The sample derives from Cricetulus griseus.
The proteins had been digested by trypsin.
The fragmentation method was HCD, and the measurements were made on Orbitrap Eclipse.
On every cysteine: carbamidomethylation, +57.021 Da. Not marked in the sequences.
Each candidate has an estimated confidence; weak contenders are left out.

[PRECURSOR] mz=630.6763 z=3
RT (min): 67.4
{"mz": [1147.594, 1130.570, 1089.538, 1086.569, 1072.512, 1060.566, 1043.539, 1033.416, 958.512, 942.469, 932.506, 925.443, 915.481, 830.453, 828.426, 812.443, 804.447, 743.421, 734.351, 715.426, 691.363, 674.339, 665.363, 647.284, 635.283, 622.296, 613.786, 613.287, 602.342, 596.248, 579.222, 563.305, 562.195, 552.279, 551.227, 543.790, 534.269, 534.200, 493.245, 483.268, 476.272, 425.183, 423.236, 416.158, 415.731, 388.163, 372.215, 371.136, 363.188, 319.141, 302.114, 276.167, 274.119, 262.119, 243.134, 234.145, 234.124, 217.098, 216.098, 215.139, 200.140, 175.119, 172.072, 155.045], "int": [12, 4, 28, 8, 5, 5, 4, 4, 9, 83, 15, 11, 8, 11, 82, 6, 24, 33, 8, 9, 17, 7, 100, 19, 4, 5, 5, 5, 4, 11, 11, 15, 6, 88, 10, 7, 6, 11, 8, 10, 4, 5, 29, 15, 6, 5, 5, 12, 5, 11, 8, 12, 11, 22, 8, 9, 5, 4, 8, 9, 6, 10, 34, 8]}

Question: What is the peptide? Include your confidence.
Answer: RPSAAFISQQLQSLESK - firm

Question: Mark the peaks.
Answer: y2 (234.145) | y3 (363.188) | y4 (476.272) | y5 (563.305) | y6 (691.363) | y7 (804.447) | y8 (932.506) | y9 (1060.566) | y10 (1147.594) | b5 (483.268) | b7 (743.421) | b7²⁺ (372.215) | b8 (830.453) | b8²⁺ (415.731) | b9 (958.512) | b10 (1086.569) | b10²⁺ (543.790) | y6-NH3 (674.339) | y8-NH3 (915.481) | y9-NH3 (1043.539) | y10-NH3 (1130.570) | b8-H2O (812.443) | a7 (715.426)
Probable second peptide in the scan: GNFNYIEFTR (2+, m/z 630.81): b2 (172.072) | y1 (175.119) | y2 (276.167) | b3 (319.141) | y3 (423.236) | y4 (552.279) | b5 (596.248) | y5 (665.363) | y6 (828.426) | y7 (942.469) | y8 (1089.538)